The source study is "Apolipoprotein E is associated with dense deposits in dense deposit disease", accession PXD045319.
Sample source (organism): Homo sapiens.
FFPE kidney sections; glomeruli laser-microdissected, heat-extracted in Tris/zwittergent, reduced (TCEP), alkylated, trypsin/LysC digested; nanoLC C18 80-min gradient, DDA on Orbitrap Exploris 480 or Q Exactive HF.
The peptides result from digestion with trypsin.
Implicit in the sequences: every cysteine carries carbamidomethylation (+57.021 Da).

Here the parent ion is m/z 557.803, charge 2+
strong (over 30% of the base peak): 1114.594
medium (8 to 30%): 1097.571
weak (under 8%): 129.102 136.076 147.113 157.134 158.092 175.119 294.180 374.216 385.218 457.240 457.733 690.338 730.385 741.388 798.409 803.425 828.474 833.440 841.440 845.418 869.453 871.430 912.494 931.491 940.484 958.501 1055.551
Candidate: RLDINEGAAR (prob. 0.99)
Theoretical neutral mass: 1113.5891 Da
Protein's organism: Homo sapiens
Ion assignments: 1114.59 precursor | 175.12 y1 | 730.39 y7 | 385.22 b3 | 958.50 y9 | 374.22 y4 | 869.45 b8 | 940.48 b9 | 845.42 y8 | 741.39 b6 | 798.41 b7 | 158.09 y1-NH3 | 912.49 a9